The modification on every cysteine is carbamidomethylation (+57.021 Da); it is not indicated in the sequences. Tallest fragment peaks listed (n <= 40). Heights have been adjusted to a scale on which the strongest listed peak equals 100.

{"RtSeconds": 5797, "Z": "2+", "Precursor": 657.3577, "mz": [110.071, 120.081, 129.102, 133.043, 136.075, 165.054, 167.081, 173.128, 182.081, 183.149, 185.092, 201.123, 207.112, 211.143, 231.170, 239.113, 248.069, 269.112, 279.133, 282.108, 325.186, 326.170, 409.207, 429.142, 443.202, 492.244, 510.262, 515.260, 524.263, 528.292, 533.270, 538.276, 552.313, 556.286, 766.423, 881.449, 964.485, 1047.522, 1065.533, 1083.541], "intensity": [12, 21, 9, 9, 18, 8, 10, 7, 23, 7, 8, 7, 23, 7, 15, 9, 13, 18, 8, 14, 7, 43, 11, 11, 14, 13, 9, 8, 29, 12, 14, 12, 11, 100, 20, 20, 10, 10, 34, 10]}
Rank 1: HTGFIPLDTTVL
Confidence in the match: very strong, 99%
Other possibilities: none
Modified residues: none | Calculated monoisotopic mass: 1312.7027 Da | Explained intensity: 58% | Bonds covered: 6 of 11 | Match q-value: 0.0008 | Protein's organism: Homo sapiens
Fragment annotation: 231.170 (y(2)), 239.113 (b(2)), 443.202 (b(4)), 556.286 (b(5)), 766.423 (b(7)), 881.449 (b(8)), 1083.541 (b(10)), 538.276 (b(5)-H2O), 964.485 (b(9)-H2O), 1065.533 (b(10)-H2O), 533.270 (b(10)-H2O++), 528.292 (a(5)), 173.128 (internal TV-CO), 183.149 (internal IP-CO), 201.123 (internal TV), 211.143 (internal IP), 326.170 (internal PLD), 110.071 (immonium H), 120.081 (immonium F)

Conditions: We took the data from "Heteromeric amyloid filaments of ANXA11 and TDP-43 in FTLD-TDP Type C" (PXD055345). The sample originates from Homo sapiens. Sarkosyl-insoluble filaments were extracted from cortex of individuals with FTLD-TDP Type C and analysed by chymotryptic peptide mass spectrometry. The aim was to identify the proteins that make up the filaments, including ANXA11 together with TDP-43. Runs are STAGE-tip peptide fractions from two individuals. Conditions of this sample: material: prefrontal cortex, sarkosyl-insoluble filament extract; clinical group: FTLD-TDP type C; extract: sarkosyl-insoluble, chymotrypsin digest; fraction: 1. The peptides come from proteins digested with chymotrypsin. The peptide ions were fragmented by HCD; the mass spectrometer was Q Exactive Plus.